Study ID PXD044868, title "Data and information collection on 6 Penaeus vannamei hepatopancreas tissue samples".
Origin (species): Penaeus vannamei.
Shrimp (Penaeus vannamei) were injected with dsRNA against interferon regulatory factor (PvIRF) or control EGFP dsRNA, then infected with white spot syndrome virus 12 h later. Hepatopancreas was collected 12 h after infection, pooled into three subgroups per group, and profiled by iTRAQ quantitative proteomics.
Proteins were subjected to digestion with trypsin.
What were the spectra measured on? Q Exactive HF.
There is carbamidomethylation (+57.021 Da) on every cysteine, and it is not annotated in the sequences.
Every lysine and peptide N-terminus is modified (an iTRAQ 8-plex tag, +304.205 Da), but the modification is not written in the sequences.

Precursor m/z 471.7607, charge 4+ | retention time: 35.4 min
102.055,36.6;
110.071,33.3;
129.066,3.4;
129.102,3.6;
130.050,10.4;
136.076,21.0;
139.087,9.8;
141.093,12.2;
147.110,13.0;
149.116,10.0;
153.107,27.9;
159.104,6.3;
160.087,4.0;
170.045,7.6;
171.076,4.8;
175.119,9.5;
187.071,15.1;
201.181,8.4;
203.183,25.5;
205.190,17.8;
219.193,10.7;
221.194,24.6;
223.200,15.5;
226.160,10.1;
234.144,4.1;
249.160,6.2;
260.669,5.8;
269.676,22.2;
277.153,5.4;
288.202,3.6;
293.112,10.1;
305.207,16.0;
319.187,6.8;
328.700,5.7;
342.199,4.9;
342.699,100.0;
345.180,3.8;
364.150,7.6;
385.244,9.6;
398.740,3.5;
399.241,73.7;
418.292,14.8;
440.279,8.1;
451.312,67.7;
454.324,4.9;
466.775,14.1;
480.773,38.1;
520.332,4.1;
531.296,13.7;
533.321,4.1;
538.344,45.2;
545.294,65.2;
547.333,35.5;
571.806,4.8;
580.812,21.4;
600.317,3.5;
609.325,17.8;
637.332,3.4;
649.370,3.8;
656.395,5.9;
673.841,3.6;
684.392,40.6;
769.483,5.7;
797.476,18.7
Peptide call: LEHLYEAGESK
Conf.: almost certain, 99%
Alternative assignments: none in contention
Mods: only the fixed ones; Explained intensity: 70%; Protein: Alpha-mannosidase (C7M84_021358, A0A3R7QZR3); Residues: 947-957; Protein's organism: Penaeus vannamei; Observed mass: 1883.014 Da; Order not fixed by the main ion series: none
Fragment ions: 342.70 -> b3 2+, 399.24 -> b4 2+, 451.31 -> y1, 545.29 -> b6 2+, 538.34 -> y2, 684.39 -> b3, 480.77 -> b5 2+, 102.06 -> imm(E), 547.33 -> b2, 110.07 -> imm(H), 269.68 -> y2 2+, 580.81 -> b7 2+, 136.08 -> imm(Y), 797.48 -> b4, 609.33 -> b8 2+, 305.21 -> whole tag, 187.07 -> internal GE, 418.29 -> b1, 293.11 -> internal YE, 226.16 -> y1 2+, 364.15 -> internal YEA, 656.40 -> a3, 260.67 -> y2-H2O 2+, 769.48 -> a4, 277.15 -> internal LY, 571.81 -> b7-H2O 2+, 520.33 -> y2-H2O, 649.37 -> y3-H2O, 673.84 -> b9 2+, 600.32 -> b8-H2O 2+, 129.07 -> internal AG